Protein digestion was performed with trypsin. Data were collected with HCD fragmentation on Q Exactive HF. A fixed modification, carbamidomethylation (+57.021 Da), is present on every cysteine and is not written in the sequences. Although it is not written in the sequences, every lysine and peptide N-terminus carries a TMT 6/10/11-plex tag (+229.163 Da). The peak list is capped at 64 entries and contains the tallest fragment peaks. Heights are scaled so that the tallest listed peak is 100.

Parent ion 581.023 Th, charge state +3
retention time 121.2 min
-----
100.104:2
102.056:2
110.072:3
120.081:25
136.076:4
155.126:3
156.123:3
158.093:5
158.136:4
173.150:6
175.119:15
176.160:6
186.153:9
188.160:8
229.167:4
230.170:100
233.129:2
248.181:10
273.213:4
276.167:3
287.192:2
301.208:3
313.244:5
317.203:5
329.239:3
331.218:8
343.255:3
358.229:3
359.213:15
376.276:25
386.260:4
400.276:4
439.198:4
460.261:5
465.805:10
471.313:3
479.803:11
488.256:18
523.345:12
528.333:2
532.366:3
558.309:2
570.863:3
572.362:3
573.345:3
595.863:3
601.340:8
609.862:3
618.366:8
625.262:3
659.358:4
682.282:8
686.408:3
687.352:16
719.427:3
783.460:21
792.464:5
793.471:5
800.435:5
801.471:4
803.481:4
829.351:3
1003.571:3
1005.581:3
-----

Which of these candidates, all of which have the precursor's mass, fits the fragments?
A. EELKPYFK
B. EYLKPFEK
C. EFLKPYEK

Best fit: A

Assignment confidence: almost certain, 99%
Annotation: 376.28: y1, 523.35: y2, 686.41: y3, 783.46: y4, 570.86: y5++, 359.21: b1, 488.26: b2, 601.34: b3, 479.80: b4++, 528.33: b5++, 609.86: b6++, 331.22: a1, 460.26: a2, 573.35: a3, 102.06: E immonium, 120.08: F immonium, 136.08: Y immonium, 230.17: tag ion